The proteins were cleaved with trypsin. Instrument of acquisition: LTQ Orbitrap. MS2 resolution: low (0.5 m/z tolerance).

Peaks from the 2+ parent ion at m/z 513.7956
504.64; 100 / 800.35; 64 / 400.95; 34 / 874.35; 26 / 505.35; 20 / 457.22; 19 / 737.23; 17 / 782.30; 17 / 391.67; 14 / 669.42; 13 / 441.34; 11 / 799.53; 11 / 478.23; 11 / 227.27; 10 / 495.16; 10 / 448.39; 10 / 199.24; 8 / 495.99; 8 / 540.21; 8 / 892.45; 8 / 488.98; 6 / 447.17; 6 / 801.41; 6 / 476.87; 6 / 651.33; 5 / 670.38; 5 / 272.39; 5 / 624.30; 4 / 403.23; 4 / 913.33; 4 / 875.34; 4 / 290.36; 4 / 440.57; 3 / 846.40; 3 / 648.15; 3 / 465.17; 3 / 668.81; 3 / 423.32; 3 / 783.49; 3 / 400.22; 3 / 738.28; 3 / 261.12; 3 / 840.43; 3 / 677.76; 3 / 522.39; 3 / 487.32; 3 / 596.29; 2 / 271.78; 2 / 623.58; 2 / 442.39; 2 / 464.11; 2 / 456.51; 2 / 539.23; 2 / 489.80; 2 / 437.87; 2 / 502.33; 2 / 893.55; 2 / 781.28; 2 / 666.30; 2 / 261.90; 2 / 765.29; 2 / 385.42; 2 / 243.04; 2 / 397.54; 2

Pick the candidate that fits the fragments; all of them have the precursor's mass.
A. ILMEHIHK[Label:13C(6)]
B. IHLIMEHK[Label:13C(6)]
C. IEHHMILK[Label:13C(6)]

The answer is A.

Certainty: confident, 99%
Ion assignments: 199.24 a2 | 227.27 b2 | 391.67 y6-H2O 2+ | 400.95 y6 2+ | 403.23 y3 | 448.39 y7-H2O 2+ | 457.22 y7 2+ | 487.32 b4 | 504.64 parent-H2O 2+ | 540.21 y4 | 596.29 a5 | 624.30 b5 | 651.33 y5-H2O | 669.42 y5 | 670.38 y5 isotope | 737.23 b6 | 738.28 b6 isotope | 782.30 y6-H2O | 783.49 y6-H2O isotope | 800.35 y6 | 801.41 y6 isotope | 846.40 a7 | 874.35 b7 | 875.34 b7 isotope | 913.33 y7